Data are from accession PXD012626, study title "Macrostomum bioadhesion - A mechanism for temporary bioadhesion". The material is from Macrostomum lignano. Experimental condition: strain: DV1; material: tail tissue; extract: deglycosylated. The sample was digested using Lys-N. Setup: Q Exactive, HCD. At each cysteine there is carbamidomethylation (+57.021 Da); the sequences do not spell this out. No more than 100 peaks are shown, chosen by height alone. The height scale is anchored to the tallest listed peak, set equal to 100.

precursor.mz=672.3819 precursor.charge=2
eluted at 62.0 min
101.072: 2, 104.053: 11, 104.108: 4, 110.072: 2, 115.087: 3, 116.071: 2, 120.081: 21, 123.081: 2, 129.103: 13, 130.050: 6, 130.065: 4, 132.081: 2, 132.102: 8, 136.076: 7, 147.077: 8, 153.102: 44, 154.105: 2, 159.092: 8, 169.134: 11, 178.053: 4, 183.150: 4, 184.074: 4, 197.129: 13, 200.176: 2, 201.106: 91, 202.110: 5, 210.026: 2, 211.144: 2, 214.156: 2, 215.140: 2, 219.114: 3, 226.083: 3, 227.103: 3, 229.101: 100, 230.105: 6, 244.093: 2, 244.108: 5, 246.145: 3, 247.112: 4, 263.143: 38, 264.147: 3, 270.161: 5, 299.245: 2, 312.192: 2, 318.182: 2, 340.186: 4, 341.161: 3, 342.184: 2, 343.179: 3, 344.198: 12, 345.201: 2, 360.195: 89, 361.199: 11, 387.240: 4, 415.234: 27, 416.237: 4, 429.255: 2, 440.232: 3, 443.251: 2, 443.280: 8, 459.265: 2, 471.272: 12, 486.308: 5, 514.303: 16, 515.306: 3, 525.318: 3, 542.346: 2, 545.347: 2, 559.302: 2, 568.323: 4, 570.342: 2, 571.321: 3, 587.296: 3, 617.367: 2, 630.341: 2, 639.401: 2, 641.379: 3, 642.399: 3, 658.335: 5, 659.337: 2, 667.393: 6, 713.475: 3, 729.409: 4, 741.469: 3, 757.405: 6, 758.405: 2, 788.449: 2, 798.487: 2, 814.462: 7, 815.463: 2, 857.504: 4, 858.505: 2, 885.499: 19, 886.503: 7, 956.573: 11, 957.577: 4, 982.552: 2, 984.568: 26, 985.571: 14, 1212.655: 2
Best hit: KVGWPVFAVPMI (prob. 0.99)
Mods: none
Chemical formula: C67H102N14O13S
Mass error: +1.6 ppm
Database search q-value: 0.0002
Observed mass: 1342.749 Da
Residues whose order the peaks leave open: K1-W4
Fragment assignments:
ion	m/z
y1+	132.102
y2+	263.143
y3+	360.195
y4+	459.265
b4+	471.272
b5+	568.323
b6+	667.393
b7+	814.462
b8+	885.499
b8++	443.251
b9+	984.568
b11+	1212.655
y3-H2O+	342.184
b2-NH3+	211.144
a2+	200.176
a4+	443.280
a6+	639.401
a8+	857.504
a9+	956.573
internal-VFA	318.182
internal-GWP	341.161
internal-VGW	343.179
internal-PVF	344.198
internal-PVFA	415.234
internal-VGWP	440.232
internal-PVFAV	514.303
M immonium	104.053
F immonium	120.081
W immonium	159.092
y2+ iso1	264.147
internal-PVF iso1	345.201
y3+ iso1	361.199
internal-PVFA iso1	416.237
internal-PVFAV iso1	515.306
b7+ iso1	815.463
a8+ iso1	858.505
b8+ iso1	886.503
a9+ iso1	957.577
b9+ iso1	985.571